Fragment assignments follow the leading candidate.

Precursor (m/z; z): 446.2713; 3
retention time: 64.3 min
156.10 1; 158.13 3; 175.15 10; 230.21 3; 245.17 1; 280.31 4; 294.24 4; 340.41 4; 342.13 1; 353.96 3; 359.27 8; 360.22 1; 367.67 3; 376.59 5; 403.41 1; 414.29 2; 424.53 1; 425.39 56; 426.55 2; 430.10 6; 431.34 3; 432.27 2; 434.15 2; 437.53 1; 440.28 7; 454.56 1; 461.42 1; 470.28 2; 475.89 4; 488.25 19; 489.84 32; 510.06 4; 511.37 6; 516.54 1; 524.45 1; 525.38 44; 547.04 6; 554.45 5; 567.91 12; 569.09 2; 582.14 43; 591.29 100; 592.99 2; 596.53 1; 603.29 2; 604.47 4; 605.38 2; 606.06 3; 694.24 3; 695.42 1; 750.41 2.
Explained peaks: 175.15 y1 | 359.27 y3 | 488.25 y4 | 750.41 y6 | 425.39 b3^2 | 489.84 b4^2 | 525.38 b5^2 | 582.14 b6^2 | 158.13 y1-NH3 | 360.22 y3 13C
Best hit: (tmt)-K(tmt)FDEALR - confident
Mods: a TMT 6/10/11-plex tag on the N-terminus and a TMT 6/10/11-plex tag on K1
Calculated monoisotopic mass: 1335.7916 Da
Share of listed intensity explained: 50%
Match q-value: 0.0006
Source protein: Pre-mRNA-splicing factor SYF1 (PAPYR_5977, A0ABQ8ULS6)
Measured neutral mass: 1335.792 Da
Order not fixed by the main ion series: F2-D3

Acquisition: Taxonomy: Paratrimastix pyriformis. The sample: material: cells; tmt channels: differential centrifugation subcellular fractions (LOPIT). The peptides come from proteins digested with trypsin. Mass spectrometer Orbitrap Fusion, fragmentation CID. Fragments were measured at unit resolution, so match them within 0.5 m/z.